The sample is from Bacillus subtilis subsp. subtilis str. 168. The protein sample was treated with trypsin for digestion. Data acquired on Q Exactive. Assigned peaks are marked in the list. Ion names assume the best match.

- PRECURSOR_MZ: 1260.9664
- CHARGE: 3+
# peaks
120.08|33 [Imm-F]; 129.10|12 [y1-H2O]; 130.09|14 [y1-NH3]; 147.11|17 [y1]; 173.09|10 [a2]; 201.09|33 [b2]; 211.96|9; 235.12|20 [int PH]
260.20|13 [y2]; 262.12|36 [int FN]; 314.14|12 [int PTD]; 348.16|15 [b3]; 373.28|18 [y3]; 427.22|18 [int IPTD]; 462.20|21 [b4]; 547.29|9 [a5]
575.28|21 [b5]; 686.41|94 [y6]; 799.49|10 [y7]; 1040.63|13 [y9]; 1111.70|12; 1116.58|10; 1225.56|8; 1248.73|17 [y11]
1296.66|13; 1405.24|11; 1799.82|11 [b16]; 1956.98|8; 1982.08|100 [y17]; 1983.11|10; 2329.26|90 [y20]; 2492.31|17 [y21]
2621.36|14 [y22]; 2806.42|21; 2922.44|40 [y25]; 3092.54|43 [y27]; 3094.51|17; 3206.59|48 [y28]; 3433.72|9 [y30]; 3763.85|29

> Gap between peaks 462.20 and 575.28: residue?
Observed difference: 113.08. Matching residue: leucine or isoleucine (L/I). Residue mass: 113.08.

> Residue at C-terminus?
K, lysine.

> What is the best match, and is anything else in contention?
- AEFNLNGLDADEYPHLPQIEEHHAIQIPTDLLK (prob. 99%)

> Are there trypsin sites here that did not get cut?
No site was missed.

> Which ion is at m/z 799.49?
m/z 799.49 is assigned as y7, that is, the last 7 residues (IPTDLLK), charge 1+.